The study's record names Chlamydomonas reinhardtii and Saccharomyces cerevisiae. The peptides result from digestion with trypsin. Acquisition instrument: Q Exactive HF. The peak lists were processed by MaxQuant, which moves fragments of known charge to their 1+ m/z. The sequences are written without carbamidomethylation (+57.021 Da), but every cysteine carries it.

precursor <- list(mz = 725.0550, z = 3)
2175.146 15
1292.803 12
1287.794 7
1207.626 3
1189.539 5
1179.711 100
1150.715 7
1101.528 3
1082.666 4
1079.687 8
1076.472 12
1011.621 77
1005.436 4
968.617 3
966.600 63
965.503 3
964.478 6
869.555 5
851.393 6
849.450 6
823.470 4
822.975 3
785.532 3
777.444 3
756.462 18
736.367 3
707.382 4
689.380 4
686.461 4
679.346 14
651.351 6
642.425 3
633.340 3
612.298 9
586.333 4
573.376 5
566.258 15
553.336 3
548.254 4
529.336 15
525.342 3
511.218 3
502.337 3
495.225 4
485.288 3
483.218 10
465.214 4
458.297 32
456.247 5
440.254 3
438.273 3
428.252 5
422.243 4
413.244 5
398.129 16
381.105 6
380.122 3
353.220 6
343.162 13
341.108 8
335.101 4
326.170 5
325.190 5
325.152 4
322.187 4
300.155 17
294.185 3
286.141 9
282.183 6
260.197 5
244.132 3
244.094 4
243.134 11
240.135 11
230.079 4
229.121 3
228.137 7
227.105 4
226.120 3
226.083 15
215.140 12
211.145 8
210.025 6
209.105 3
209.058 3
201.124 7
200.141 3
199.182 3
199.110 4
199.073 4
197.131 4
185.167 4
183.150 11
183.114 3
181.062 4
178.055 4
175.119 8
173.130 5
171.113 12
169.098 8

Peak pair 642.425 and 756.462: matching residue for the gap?
Observed difference: 114.037. Matching residue: asparagine (N). Residue mass: 114.043.

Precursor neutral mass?
Mass (neutral) 2172.143 Da, computed as (m/z − 1.00728) × 3.

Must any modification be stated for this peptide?
No modifications to list.

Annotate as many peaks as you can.
260.197 → y2 +LK
458.297 → y4 +PT
529.336 → y5 +A
642.425 → y6 +I
756.462 → y7 +N
869.555 → y8 +L
966.600 → y9 +P
1079.687 → y10 +I
1150.715 → y11 +A
1287.794 → y12 +H
822.975 → y15++ +EEV
244.094 → b2 +EN
226.083 → b2-H2O
341.108 → b3-H2O
398.129 → b4-H2O
511.218 → b5-H2O
1005.436 → b9-H2O
1076.472 → b10-H2O
1189.539 → b11-H2O
282.183 → int. AIP
286.141 → int. DGI
300.155 → int. GIE
322.187 → int. HAI
325.190 → int. PLN
438.273 → int. IPLN
495.225 → int. EEVH
823.470 → y15++ M+1

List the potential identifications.
ENDGIEEVHAIPLNIAPTLK
Confidence: 99%